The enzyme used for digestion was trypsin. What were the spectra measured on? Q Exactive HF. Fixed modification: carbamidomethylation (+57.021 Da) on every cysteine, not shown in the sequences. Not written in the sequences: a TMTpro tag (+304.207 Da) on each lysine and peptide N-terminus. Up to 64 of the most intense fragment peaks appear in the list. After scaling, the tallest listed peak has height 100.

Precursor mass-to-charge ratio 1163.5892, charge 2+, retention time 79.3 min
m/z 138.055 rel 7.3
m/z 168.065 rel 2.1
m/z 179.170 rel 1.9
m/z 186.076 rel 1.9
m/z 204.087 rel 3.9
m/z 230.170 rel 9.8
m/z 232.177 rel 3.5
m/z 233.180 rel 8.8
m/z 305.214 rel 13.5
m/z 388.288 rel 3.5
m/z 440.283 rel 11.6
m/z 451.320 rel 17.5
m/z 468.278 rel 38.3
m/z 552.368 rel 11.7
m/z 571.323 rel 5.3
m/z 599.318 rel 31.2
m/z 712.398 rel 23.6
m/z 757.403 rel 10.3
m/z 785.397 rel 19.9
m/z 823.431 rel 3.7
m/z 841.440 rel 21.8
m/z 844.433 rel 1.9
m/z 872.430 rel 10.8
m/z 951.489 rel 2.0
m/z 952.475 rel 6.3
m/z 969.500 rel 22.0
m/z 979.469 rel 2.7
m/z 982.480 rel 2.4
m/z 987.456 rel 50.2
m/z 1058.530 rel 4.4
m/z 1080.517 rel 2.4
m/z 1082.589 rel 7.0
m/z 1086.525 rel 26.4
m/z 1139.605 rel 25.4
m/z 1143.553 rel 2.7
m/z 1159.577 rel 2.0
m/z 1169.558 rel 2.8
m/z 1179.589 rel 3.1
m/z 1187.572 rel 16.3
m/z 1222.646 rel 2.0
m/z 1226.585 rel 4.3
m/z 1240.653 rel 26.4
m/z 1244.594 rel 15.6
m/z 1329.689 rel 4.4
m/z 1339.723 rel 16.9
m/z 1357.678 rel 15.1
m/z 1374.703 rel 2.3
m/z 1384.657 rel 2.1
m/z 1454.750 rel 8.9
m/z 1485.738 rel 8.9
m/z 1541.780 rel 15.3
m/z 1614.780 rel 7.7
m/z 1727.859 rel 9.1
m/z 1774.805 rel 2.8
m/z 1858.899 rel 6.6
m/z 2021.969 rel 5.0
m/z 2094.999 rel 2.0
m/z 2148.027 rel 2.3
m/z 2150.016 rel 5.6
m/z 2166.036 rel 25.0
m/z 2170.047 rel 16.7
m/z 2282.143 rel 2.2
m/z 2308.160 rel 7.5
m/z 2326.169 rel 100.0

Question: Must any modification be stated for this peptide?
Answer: The answer is no.

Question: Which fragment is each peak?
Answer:
mz,ion
2326.169,p
987.456,b5
468.278,b1
599.318,b2
1240.653,y8
1086.525,b6
1139.605,y7
712.398,y3
969.500,y5
841.440,y4
785.397,b3
451.320,y1
1339.723,y9
1187.572,b7
1244.594,b8
1541.780,y11
1357.678,b9
305.214,whole tag
552.368,y2
440.283,a1
872.430,b4
757.403,a3
1727.859,y12
1485.738,b10
1454.750,y10
1614.780,b11
1082.589,y6
1858.899,y13
952.475,y5-NH3
571.323,a2
1329.689,a9
1058.530,a6
1226.585,b8-H2O
823.431,y4-H2O
1169.558,b7-H2O
1774.805,b12
951.489,y5-H2O
1159.577,a7
1222.646,y8-H2O
844.433,a4

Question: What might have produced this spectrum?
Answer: YMWSDVTGLQECTK 99%

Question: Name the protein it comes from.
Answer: Tectonin beta-propeller repeat-containing protein 1 (Tecpr1, Q3ZBA0), residues 850 to 863.

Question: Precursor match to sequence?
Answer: The error is +0.3 ppm relative to the theoretical m/z of 1163.5888.

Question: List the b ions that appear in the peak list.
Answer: b1, b2, b3, b4, b5, b6, b7, b8, b9, b10, b11 and b12.

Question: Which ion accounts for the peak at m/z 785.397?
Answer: The ion observed at m/z 785.397 is b3. It represents the first 3 residues (YMW), charge 1+.